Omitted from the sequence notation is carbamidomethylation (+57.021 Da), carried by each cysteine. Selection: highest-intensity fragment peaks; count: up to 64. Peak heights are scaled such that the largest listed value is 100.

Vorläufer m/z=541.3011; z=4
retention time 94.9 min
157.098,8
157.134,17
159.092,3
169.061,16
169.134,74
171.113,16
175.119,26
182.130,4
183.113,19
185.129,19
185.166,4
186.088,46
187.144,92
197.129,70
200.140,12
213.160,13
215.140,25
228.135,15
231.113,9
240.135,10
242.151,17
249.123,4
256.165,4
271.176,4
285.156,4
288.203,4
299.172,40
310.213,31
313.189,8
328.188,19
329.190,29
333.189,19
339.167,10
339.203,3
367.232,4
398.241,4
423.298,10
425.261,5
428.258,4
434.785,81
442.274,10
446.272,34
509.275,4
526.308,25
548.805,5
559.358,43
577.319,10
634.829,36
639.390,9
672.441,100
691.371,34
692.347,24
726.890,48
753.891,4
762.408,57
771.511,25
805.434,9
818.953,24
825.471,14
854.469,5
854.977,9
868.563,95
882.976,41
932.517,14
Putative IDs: {"IGQVGALAALGDRDWLTHIR": "99%"}
Formula: C96H156N30O27
Calculated mass: 2161.1756 Da
Bonds covered: 15 of 19
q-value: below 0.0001
Protein's organism: Paracoccus denitrificans
Fragment matches:
157.098,8 = ?
157.134,17 = ?
159.092,3 = immonium W
169.061,16 = ?
169.134,74 = ?
171.113,16 = b2
175.119,26 = y1
182.130,4 = ?
183.113,19 = ?
185.129,19 = ?
185.166,4 = ?
186.088,46 = ?
187.144,92 = ?
197.129,70 = ?
200.140,12 = ?
213.160,13 = ?
215.140,25 = ?
228.135,15 = int. VGA
231.113,9 = ?
240.135,10 = ?
242.151,17 = int. GAL
249.123,4 = ?
256.165,4 = int. ALA
271.176,4 = a3
285.156,4 = int. GQV
288.203,4 = y2
299.172,40 = b3
310.213,31 = ?
313.189,8 = int. GALA
328.188,19 = ?
329.190,29 = ?
333.189,19 = ?
339.167,10 = ?
339.203,3 = ?
367.232,4 = ?
398.241,4 = b4
423.298,10 = ?
425.261,5 = y3
428.258,4 = ?
434.785,81 = ?
442.274,10 = ?
446.272,34 = ?
509.275,4 = b6-NH3
526.308,25 = ?
548.805,5 = y8++
559.358,43 = ?
577.319,10 = ?
634.829,36 = y10++
639.390,9 = b7
672.441,100 = ?
691.371,34 = y11++
692.347,24 = ?
726.890,48 = y12++
753.891,4 = b15-NH3++
762.408,57 = b15++
771.511,25 = ?
805.434,9 = ?
818.953,24 = b16++
825.471,14 = y6
854.469,5 = y15++
854.977,9 = y15++ 13C
868.563,95 = ?
882.976,41 = y16++
932.517,14 = y17++
Further peaks fit a co-eluting peptide: TLPVLLLSAR, charge 2, m/z 541.85; its peaks: b2 215.14, y3 333.19, y4 446.27, y5 559.36, y6 672.44, y7 771.51, y8 868.56

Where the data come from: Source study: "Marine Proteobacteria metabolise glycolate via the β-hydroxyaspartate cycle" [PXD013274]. Sample organism: Paracoccus denitrificans PD1222. The study asks how marine Proteobacteria assimilate glyoxylate derived from glycolate, and proposes the β-hydroxyaspartate cycle. The proteome of Paracoccus denitrificans grown on glycolate was compared with growth on succinate, with four replicate cultures per carbon source. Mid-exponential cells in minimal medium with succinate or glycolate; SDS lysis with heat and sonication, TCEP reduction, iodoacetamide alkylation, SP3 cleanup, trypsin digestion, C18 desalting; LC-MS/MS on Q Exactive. Experimental condition: strain: PD1222; material: cells; time: mid-exponential phase; extract: SDS lysate, tryptic peptides (SP3). Proteins were cut into peptides with trypsin. What were the spectra measured on? Q Exactive.